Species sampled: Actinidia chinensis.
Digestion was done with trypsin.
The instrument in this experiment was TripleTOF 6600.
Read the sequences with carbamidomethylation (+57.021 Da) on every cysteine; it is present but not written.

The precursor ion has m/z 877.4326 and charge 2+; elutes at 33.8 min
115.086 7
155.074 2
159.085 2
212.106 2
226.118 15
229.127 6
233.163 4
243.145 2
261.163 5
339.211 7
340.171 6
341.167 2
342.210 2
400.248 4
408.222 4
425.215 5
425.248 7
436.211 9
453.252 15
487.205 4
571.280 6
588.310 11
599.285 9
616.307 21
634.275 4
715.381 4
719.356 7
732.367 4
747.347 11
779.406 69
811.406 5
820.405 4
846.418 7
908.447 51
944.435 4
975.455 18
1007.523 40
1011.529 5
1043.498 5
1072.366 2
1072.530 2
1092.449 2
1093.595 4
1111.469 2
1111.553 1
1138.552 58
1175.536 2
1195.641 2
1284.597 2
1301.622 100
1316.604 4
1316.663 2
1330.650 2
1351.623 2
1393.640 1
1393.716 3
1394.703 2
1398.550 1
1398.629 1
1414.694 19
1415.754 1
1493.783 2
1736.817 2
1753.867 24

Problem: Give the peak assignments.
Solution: {"425.215": "y3", "779.406": "y7", "908.447": "y8", "1007.523": "y9", "1138.552": "y10", "1301.622": "y11", "1414.694": "y12", "820.405": "y14^2+", "212.106": "b3", "453.252": "b5", "616.307": "b6", "747.347": "b7", "846.418": "b8", "975.455": "b9", "1072.530": "b10", "1284.597": "y11-17", "811.406": "y14-18^2+", "436.211": "b5-17", "599.285": "b6-17", "425.248": "a5", "588.310": "a6", "719.356": "a7", "1753.867": "parent", "226.118": "int(PQ)"}

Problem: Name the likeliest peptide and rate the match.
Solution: GGPQLYMVEPSGISYR (almost certain, 99%)

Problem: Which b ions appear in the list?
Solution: b3, b5, b6, b7, b8, b9 and b10.